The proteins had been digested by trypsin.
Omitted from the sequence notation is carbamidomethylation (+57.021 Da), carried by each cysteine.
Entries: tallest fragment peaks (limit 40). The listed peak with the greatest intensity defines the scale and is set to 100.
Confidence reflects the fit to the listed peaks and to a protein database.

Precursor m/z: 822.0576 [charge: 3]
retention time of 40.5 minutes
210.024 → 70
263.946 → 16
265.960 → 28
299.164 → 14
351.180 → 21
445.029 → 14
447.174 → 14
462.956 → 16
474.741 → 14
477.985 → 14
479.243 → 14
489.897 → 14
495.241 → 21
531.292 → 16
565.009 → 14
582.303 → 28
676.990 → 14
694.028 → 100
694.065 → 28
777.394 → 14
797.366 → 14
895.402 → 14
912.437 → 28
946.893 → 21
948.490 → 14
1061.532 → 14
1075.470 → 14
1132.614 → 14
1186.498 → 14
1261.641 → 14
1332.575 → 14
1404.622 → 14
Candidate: NHVQLNNQIAEQYDNTSFNSK (confidence 90%)
Formula: C104H158N32O38
Calculated monoisotopic mass: 2463.1415 Da
Bonds covered: 8 of 20
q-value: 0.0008
Order taken from the database: N1-V3, L5-Q8, Y13-D14, N15-K21
Fragment ions: 797.366 (y7); 1075.470 (y9); 1332.575 (y11); 351.180 (b3); 479.243 (b4); 474.741 (b8++); 1061.532 (b9); 1261.641 (b11); 1186.498 (y10-NH3)